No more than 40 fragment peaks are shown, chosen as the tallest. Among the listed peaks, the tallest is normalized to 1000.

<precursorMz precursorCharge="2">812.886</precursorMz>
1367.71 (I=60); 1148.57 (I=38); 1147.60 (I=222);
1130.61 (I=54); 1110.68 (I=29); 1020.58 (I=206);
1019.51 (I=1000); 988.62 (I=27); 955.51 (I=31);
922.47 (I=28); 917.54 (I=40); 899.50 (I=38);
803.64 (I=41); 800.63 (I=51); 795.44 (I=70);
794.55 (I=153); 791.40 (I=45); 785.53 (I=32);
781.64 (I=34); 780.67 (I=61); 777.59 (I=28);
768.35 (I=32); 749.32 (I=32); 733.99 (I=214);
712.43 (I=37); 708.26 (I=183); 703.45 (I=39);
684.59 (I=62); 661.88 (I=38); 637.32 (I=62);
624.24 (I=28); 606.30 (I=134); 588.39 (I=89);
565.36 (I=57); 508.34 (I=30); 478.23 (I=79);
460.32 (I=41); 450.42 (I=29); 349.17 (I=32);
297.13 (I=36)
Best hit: SAVGYQPTLAEEM[Oxidation]GR [confident]
Formula: C68H109N19O25S
Theoretical neutral mass: 1623.7563 Da
Order not shown by the fragments: S1-A2, G4-Y5, T8-L9, E12-R15
Ions assigned:
- b(4)-18, 297.13
- a(5), 450.42
- b(5)-18, 460.32
- b(5), 478.23
- y(4), 508.34
- y(10)-18^2+, 565.36
- b(6)-18, 588.39
- b(6), 606.30
- y(5), 637.32
- y(12)^2+, 684.59
- b(7), 703.45
- y(6), 708.26
- y(13)^2+, 733.99
- b(9)-18, 899.50
- b(9), 917.54
- y(8), 922.47
- b(10), 988.62
- y(9), 1019.51
- y(9) iso1, 1020.58
- y(10)-17, 1130.61
- y(10), 1147.60
- y(10) iso1, 1148.57
- y(12), 1367.71

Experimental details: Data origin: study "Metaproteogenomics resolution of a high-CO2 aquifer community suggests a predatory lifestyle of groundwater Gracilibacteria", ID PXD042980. Experimental condition: organism: groundwater microbial community; material: filtered groundwater biomass; setting: high-CO2 cold-water geyser groundwater; extract: SDS protein extract, in-gel tryptic digest. The protease used was trypsin. Run on LTQ Orbitrap Elite, fragmented with CID. Fragment masses are of low resolution, good to about 0.5 m/z.